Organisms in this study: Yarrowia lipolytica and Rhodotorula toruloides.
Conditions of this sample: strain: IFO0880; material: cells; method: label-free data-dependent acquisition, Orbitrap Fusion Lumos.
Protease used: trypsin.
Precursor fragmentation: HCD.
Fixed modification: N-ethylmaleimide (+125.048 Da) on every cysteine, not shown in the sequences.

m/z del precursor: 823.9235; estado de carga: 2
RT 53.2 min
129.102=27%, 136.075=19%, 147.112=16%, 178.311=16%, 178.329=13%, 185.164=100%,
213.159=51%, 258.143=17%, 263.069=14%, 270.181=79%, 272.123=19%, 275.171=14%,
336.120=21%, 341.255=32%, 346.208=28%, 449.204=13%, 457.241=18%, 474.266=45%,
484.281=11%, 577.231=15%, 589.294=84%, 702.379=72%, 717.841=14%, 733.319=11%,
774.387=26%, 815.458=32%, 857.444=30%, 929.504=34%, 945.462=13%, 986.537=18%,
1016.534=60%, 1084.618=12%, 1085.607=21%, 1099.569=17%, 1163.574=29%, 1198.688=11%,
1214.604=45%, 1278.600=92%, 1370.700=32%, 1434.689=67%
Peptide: VIGVDM[Oxidation]SNIIDQAQK (prob. 0.99)
Theoretical neutral mass: 1645.8345 Da
Precursor mass error: -1.3 ppm
Intensity explained: 79%
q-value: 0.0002
Measured neutral mass: 1645.832 Da
Fragment annotation:
129.102=27% "y1-H2O", 136.075=19% "unknown", 147.112=16% "y1", 178.311=16% "unknown", 178.329=13% "unknown", 185.164=100% "a2",
213.159=51% "b2", 258.143=17% "y2-NH3", 263.069=14% "internal-DM[Oxidation]", 270.181=79% "b3", 272.123=19% "internal-GVD", 275.171=14% "y2",
336.120=21% "unknown", 341.255=32% "unknown", 346.208=28% "y3", 449.204=13% "unknown", 457.241=18% "y4-NH3", 474.266=45% "y4",
484.281=11% "b5", 577.231=15% "unknown", 589.294=84% "y5", 702.379=72% "y6", 717.841=14% "y13 2+", 733.319=11% "unknown",
774.387=26% "y14 2+", 815.458=32% "y7", 857.444=30% "unknown", 929.504=34% "y8", 945.462=13% "b9", 986.537=18% "unknown",
1016.534=60% "y9", 1084.618=12% "unknown", 1085.607=21% "unknown", 1099.569=17% "y10-CH4SO", 1163.574=29% "y10", 1198.688=11% "unknown",
1214.604=45% "y11-CH4SO", 1278.600=92% "y11", 1370.700=32% "unknown", 1434.689=67% "y13"